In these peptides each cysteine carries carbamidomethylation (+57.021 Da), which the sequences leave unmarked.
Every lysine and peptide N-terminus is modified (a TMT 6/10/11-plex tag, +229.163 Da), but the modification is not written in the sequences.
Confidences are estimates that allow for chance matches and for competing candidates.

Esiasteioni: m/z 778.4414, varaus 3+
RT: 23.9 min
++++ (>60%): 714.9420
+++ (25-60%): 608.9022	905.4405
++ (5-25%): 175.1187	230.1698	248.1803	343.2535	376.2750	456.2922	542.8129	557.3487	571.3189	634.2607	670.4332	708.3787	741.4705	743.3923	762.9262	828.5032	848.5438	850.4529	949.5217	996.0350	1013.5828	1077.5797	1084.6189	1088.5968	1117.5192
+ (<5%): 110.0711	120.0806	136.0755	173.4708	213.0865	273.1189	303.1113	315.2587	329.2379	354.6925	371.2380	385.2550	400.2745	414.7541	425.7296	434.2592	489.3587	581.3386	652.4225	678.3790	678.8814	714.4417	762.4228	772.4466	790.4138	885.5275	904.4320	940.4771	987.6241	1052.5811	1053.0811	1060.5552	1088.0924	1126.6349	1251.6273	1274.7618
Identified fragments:
  376.2750 y1 +K
  489.3587 y2 +L
  652.4225 y3 +Y
  848.5438 y5 +PV
  608.9022 y8 2+ +LVR
  714.9420 y10 2+ +PD
  996.0350 y16 2+
  343.2535 b1 +L
  400.2745 b2 +G
  790.4138 b6
  905.4405 b7 +D
  1117.5192 b9 +PD
  743.3923 b12 2+ +LVR
  987.6241 y6-NH3
  315.2587 a1
  762.4228 a6
  213.0865 int DP
  581.3386 int PDLVR
  136.0755 imm Y
  230.1698 whole tag
Interpretation: LGSSSEDPDLVRPVYLK (almost certain)
Molecular formula: C99[13C]8H175N23[15N]2O32
Mass error: -0.9 ppm
Intensity explained: 52%
From protein: non-specific serine/threonine protein kinase (CTHT_0041130, G0SA62)
Organism: Chaetomium thermophilum
Order not shown by the fragments: S3-E6, P8-D9, L10-R12, P13-V14

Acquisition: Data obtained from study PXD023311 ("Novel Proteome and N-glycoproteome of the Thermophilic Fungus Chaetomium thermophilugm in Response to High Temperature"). The sample was obtained from Thermochaetoides thermophila. Conditions of this sample: strain: CGMCC 3.17990; material: mycelium; medium: CCM medium; time: 3 days growth; temperature: 30, 50 and 55 °C mixed in one TMT set; fraction: 5. Proteolysis: trypsin. The mass spectrometer used was Q Exactive Plus, with HCD as the fragmentation method.